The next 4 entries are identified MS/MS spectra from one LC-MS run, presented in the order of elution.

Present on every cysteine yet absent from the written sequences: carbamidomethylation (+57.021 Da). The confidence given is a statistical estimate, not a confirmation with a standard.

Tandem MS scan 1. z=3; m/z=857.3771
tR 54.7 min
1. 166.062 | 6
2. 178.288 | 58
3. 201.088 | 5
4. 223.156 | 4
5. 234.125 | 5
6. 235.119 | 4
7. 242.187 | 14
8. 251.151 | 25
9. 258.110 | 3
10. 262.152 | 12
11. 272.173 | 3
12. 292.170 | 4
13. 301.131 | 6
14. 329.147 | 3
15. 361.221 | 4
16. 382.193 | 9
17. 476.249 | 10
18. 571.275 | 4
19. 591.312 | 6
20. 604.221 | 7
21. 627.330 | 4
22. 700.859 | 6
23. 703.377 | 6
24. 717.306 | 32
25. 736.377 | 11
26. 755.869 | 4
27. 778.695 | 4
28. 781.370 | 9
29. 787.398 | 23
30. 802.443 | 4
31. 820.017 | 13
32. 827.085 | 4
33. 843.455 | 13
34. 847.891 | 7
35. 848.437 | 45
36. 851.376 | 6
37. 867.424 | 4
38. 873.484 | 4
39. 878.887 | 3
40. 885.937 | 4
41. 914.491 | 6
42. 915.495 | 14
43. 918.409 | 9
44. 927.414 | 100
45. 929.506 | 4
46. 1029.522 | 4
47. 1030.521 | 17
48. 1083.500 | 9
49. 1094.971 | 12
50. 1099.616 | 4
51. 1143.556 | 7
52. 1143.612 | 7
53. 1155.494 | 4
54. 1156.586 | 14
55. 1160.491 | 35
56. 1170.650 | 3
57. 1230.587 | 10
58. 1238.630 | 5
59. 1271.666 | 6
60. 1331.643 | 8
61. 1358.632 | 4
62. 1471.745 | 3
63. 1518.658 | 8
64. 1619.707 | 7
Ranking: {"LHMGYDPHTCQFTDFELTDSR": "99%"}
Modifications: only the fixed ones | Backbone bonds with an ion: 11 of 20 | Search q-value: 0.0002 | Protein match: Putative transposase InsL for insertion sequence element IS186A (insL1, P0CF91) | Taxon: Escherichia coli | Residues the ladder does not order: L1-H2, G4-D6, Q11-F12, T13-D14, F15-E16, L17-D19, S20-R21
Peak identities:
1. 166.062 | 6 (?)
2. 178.288 | 58 (?)
3. 201.088 | 5 (?)
4. 223.156 | 4 (a2)
5. 234.125 | 5 (?)
6. 235.119 | 4 (int PH)
7. 242.187 | 14 (?)
8. 251.151 | 25 (b2)
9. 258.110 | 3 (?)
10. 262.152 | 12 (y2)
11. 272.173 | 3 (?)
12. 292.170 | 4 (?)
13. 301.131 | 6 (?)
14. 329.147 | 3 (?)
15. 361.221 | 4 (?)
16. 382.193 | 9 (b3)
17. 476.249 | 10 (?)
18. 571.275 | 4 (?)
19. 591.312 | 6 (y5)
20. 604.221 | 7 (?)
21. 627.330 | 4 (?)
22. 700.859 | 6 (?)
23. 703.377 | 6 (?)
24. 717.306 | 32 (b6)
25. 736.377 | 11 (?)
26. 755.869 | 4 (?)
27. 778.695 | 4 (?)
28. 781.370 | 9 (?)
29. 787.398 | 23 (?)
30. 802.443 | 4 (?)
31. 820.017 | 13 (?)
32. 827.085 | 4 (?)
33. 843.455 | 13 (?)
34. 847.891 | 7 (?)
35. 848.437 | 45 (?)
36. 851.376 | 6 (precursor-H2O 3+)
37. 867.424 | 4 (y7)
38. 873.484 | 4 (?)
39. 878.887 | 3 (y14 2+)
40. 885.937 | 4 (?)
41. 914.491 | 6 (?)
42. 915.495 | 14 (?)
43. 918.409 | 9 (y15-H2O 2+)
44. 927.414 | 100 (y15 2+)
45. 929.506 | 4 (?)
46. 1029.522 | 4 (?)
47. 1030.521 | 17 (?)
48. 1083.500 | 9 (y9)
49. 1094.971 | 12 (y18 2+)
50. 1099.616 | 4 (?)
51. 1143.556 | 7 (?)
52. 1143.612 | 7 (?)
53. 1155.494 | 4 (?)
54. 1156.586 | 14 (?)
55. 1160.491 | 35 (y19 2+)
56. 1170.650 | 3 (?)
57. 1230.587 | 10 (?)
58. 1238.630 | 5 (?)
59. 1271.666 | 6 (?)
60. 1331.643 | 8 (?)
61. 1358.632 | 4 (y11)
62. 1471.745 | 3 (?)
63. 1518.658 | 8 (y12)
64. 1619.707 | 7 (y13)

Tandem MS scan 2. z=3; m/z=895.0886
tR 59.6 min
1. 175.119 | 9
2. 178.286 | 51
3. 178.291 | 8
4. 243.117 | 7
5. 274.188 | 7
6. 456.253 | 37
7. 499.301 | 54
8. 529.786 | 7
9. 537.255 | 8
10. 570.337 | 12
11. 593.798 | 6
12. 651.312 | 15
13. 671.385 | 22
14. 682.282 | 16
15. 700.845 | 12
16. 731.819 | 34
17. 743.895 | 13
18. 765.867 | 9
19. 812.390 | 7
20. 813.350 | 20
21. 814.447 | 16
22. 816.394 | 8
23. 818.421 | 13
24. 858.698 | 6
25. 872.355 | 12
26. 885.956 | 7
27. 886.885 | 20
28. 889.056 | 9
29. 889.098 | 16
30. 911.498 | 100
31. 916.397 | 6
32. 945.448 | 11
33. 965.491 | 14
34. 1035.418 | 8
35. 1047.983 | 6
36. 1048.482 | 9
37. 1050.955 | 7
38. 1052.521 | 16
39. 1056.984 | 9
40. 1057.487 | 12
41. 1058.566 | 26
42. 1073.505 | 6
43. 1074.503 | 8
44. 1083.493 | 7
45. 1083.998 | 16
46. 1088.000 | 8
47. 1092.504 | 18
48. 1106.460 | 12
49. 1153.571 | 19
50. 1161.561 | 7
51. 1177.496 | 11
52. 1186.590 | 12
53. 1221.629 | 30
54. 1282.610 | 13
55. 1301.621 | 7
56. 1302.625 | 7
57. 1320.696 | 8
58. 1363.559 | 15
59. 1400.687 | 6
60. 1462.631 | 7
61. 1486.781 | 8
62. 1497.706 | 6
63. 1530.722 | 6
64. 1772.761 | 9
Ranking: {"YAHDEANAYAAGEVYFPPEIAQTR": "90%"}
Modifications: none | Backbone bonds with an ion: 10 of 23 | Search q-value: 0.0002 | Protein match: Replication-associated recombination protein A (rarA, P0AAZ6) | Taxon: Escherichia coli | Residues the ladder does not order: Y1-A8, G12-E13, P18-T23
Peak identities:
1. 175.119 | 9 (y1)
2. 178.286 | 51 (?)
3. 178.291 | 8 (?)
4. 243.117 | 7 (?)
5. 274.188 | 7 (?)
6. 456.253 | 37 (y8 2+)
7. 499.301 | 54 (?)
8. 529.786 | 7 (y9 2+)
9. 537.255 | 8 (?)
10. 570.337 | 12 (y5-H2O)
11. 593.798 | 6 (?)
12. 651.312 | 15 (?)
13. 671.385 | 22 (?)
14. 682.282 | 16 (b13 2+)
15. 700.845 | 12 (?)
16. 731.819 | 34 (b14 2+)
17. 743.895 | 13 (?)
18. 765.867 | 9 (?)
19. 812.390 | 7 (?)
20. 813.350 | 20 (b15 2+)
21. 814.447 | 16 (y7)
22. 816.394 | 8 (?)
23. 818.421 | 13 (?)
24. 858.698 | 6 (?)
25. 872.355 | 12 (b8)
26. 885.956 | 7 (?)
27. 886.885 | 20 (b16 2+)
28. 889.056 | 9 (?)
29. 889.098 | 16 (?)
30. 911.498 | 100 (y8)
31. 916.397 | 6 (?)
32. 945.448 | 11 (?)
33. 965.491 | 14 (?)
34. 1035.418 | 8 (b9)
35. 1047.983 | 6 (?)
36. 1048.482 | 9 (?)
37. 1050.955 | 7 (?)
38. 1052.521 | 16 (?)
39. 1056.984 | 9 (?)
40. 1057.487 | 12 (?)
41. 1058.566 | 26 (y9)
42. 1073.505 | 6 (?)
43. 1074.503 | 8 (?)
44. 1083.493 | 7 (?)
45. 1083.998 | 16 (?)
46. 1088.000 | 8 (?)
47. 1092.504 | 18 (?)
48. 1106.460 | 12 (b10)
49. 1153.571 | 19 (?)
50. 1161.561 | 7 (?)
51. 1177.496 | 11 (b11)
52. 1186.590 | 12 (?)
53. 1221.629 | 30 (y10)
54. 1282.610 | 13 (?)
55. 1301.621 | 7 (?)
56. 1302.625 | 7 (?)
57. 1320.696 | 8 (y11)
58. 1363.559 | 15 (b13)
59. 1400.687 | 6 (?)
60. 1462.631 | 7 (b14)
61. 1486.781 | 8 (?)
62. 1497.706 | 6 (?)
63. 1530.722 | 6 (?)
64. 1772.761 | 9 (b16)

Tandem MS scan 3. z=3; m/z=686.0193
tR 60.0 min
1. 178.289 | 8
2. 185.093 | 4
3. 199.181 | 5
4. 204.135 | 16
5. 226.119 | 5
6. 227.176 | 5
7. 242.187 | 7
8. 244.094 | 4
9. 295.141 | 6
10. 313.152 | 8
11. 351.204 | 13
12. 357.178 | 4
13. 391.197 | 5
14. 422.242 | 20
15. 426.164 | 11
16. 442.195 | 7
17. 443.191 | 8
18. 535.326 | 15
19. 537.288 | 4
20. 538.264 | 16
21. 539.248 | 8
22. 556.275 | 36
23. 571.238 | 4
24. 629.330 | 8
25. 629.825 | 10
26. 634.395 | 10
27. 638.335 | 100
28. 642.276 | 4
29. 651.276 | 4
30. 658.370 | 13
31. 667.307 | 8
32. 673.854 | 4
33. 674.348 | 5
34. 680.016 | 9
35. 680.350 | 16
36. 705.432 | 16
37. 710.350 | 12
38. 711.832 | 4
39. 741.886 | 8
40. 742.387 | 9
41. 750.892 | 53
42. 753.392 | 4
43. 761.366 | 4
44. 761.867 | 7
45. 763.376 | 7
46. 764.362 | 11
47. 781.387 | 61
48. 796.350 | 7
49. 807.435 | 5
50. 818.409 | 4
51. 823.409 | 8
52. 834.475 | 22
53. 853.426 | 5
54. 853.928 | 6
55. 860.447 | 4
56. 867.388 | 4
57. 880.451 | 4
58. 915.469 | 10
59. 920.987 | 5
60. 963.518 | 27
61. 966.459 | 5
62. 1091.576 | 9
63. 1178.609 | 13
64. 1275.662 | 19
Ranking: {"QANELPGAPSQEEAVIAFGK": "99%"}
Modifications: none | Backbone bonds with an ion: 14 of 19 | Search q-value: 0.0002 | Protein match: DNA-binding dual transcriptional regulator OmpR (ompR, P0AA18) | Taxon: Escherichia coli | Residues the ladder does not order: Q1-E4, P6-G7, G19-K20
Peak identities:
1. 178.289 | 8 (?)
2. 185.093 | 4 (int PS)
3. 199.181 | 5 (?)
4. 204.135 | 16 (y2)
5. 226.119 | 5 (int PGA)
6. 227.176 | 5 (?)
7. 242.187 | 7 (?)
8. 244.094 | 4 (int NE)
9. 295.141 | 6 (int PSQ-H2O)
10. 313.152 | 8 (int PSQ)
11. 351.204 | 13 (y3)
12. 357.178 | 4 (int NEL)
13. 391.197 | 5 (?)
14. 422.242 | 20 (y4)
15. 426.164 | 11 (b4-NH3)
16. 442.195 | 7 (int PSQE)
17. 443.191 | 8 (b4)
18. 535.326 | 15 (y5)
19. 537.288 | 4 (y10-H2O 2+)
20. 538.264 | 16 (b5-H2O)
21. 539.248 | 8 (b5-NH3)
22. 556.275 | 36 (b5)
23. 571.238 | 4 (int PSQEE)
24. 629.330 | 8 (y12-H2O 2+)
25. 629.825 | 10 (y12-NH3 2+)
26. 634.395 | 10 (y6)
27. 638.335 | 100 (y12 2+)
28. 642.276 | 4 (int PSQEEA)
29. 651.276 | 4 (?)
30. 658.370 | 13 (?)
31. 667.307 | 8 (?)
32. 673.854 | 4 (y13 2+)
33. 674.348 | 5 (?)
34. 680.016 | 9 (precursor-H2O 3+)
35. 680.350 | 16 (precursor-NH3 3+)
36. 705.432 | 16 (y7)
37. 710.350 | 12 (b7)
38. 711.832 | 4 (?)
39. 741.886 | 8 (y15-H2O 2+)
40. 742.387 | 9 (y15-H2O 2+ 13C)
41. 750.892 | 53 (y15 2+)
42. 753.392 | 4 (a8)
43. 761.366 | 4 (?)
44. 761.867 | 7 (?)
45. 763.376 | 7 (b8-H2O)
46. 764.362 | 11 (b8-NH3)
47. 781.387 | 61 (b8)
48. 796.350 | 7 (?)
49. 807.435 | 5 (y16 2+)
50. 818.409 | 4 (?)
51. 823.409 | 8 (?)
52. 834.475 | 22 (y8)
53. 853.426 | 5 (?)
54. 853.928 | 6 (?)
55. 860.447 | 4 (?)
56. 867.388 | 4 (?)
57. 880.451 | 4 (?)
58. 915.469 | 10 (?)
59. 920.987 | 5 (?)
60. 963.518 | 27 (y9)
61. 966.459 | 5 (?)
62. 1091.576 | 9 (y10)
63. 1178.609 | 13 (y11)
64. 1275.662 | 19 (y12)

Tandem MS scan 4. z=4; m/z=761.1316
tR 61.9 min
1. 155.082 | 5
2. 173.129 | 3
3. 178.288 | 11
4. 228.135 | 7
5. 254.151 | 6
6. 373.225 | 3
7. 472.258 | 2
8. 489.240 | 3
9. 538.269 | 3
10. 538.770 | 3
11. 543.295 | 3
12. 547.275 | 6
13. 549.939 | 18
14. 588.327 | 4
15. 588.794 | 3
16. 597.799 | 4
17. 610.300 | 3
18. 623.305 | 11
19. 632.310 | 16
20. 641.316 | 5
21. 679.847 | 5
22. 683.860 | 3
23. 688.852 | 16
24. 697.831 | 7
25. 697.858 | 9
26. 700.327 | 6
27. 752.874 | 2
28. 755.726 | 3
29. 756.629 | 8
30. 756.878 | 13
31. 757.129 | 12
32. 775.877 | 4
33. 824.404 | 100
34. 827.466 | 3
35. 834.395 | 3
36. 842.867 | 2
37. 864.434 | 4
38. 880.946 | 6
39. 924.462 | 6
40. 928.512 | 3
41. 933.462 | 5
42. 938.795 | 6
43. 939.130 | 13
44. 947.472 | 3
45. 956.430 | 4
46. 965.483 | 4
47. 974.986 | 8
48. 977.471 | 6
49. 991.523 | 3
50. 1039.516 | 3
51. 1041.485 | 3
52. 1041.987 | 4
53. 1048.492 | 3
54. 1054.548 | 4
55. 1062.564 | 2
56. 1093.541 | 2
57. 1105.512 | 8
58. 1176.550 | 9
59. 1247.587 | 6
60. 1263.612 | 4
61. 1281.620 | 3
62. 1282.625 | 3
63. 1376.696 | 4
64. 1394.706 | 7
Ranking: {"VQSGIHGNATQTSIPGVFAAGDVMDHIYR": "99%"}
Modifications: none | Backbone bonds with an ion: 16 of 28 | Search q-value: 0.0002 | Protein match: Thioredoxin reductase (trxB, P0A9P5) | Taxon: Escherichia coli | Residues the ladder does not order: V1-Q2, S3-A9, G16-V17, M24-D25, H26-R29
Peak identities:
1. 155.082 | 5 (int PG)
2. 173.129 | 3 (?)
3. 178.288 | 11 (?)
4. 228.135 | 7 (b2)
5. 254.151 | 6 (int PGV)
6. 373.225 | 3 (?)
7. 472.258 | 2 (int PGVFA)
8. 489.240 | 3 (?)
9. 538.269 | 3 (b11-H2O 2+)
10. 538.770 | 3 (b11-H2O 2+ 13C)
11. 543.295 | 3 (int PGVFAA)
12. 547.275 | 6 (b11 2+)
13. 549.939 | 18 (y15 3+)
14. 588.327 | 4 (y4)
15. 588.794 | 3 (b12-H2O 2+)
16. 597.799 | 4 (b12 2+)
17. 610.300 | 3 (?)
18. 623.305 | 11 (?)
19. 632.310 | 16 (b13-H2O 2+)
20. 641.316 | 5 (b13 2+)
21. 679.847 | 5 (?)
22. 683.860 | 3 (?)
23. 688.852 | 16 (b14-H2O 2+)
24. 697.831 | 7 (y12 2+)
25. 697.858 | 9 (b14 2+)
26. 700.327 | 6 (?)
27. 752.874 | 2 (?)
28. 755.726 | 3 (?)
29. 756.629 | 8 (precursor-H2O 4+)
30. 756.878 | 13 (precursor-NH3 4+)
31. 757.129 | 12 (precursor-NH3 4+ 13C)
32. 775.877 | 4 (y14 2+)
33. 824.404 | 100 (y15 2+)
34. 827.466 | 3 (?)
35. 834.395 | 3 (y6)
36. 842.867 | 2 (?)
37. 864.434 | 4 (b9)
38. 880.946 | 6 (y16 2+)
39. 924.462 | 6 (y17 2+)
40. 928.512 | 3 (?)
41. 933.462 | 5 (y7)
42. 938.795 | 6 (y27 3+)
43. 939.130 | 13 (y27 3+ 13C)
44. 947.472 | 3 (b10-H2O)
45. 956.430 | 4 (?)
46. 965.483 | 4 (b10)
47. 974.986 | 8 (y18 2+)
48. 977.471 | 6 (?)
49. 991.523 | 3 (?)
50. 1039.516 | 3 (?)
51. 1041.485 | 3 (?)
52. 1041.987 | 4 (?)
53. 1048.492 | 3 (y8)
54. 1054.548 | 4 (?)
55. 1062.564 | 2 (?)
56. 1093.541 | 2 (b11)
57. 1105.512 | 8 (y9)
58. 1176.550 | 9 (y10)
59. 1247.587 | 6 (y11)
60. 1263.612 | 4 (b13-H2O)
61. 1281.620 | 3 (b13)
62. 1282.625 | 3 (b13 13C)
63. 1376.696 | 4 (b14-H2O)
64. 1394.706 | 7 (b14)

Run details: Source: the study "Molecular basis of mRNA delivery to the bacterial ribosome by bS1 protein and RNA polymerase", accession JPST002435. In terms of species, the sample is from Escherichia coli. Digestion protease: trypsin. Instrument: Orbitrap Fusion Lumos, HCD.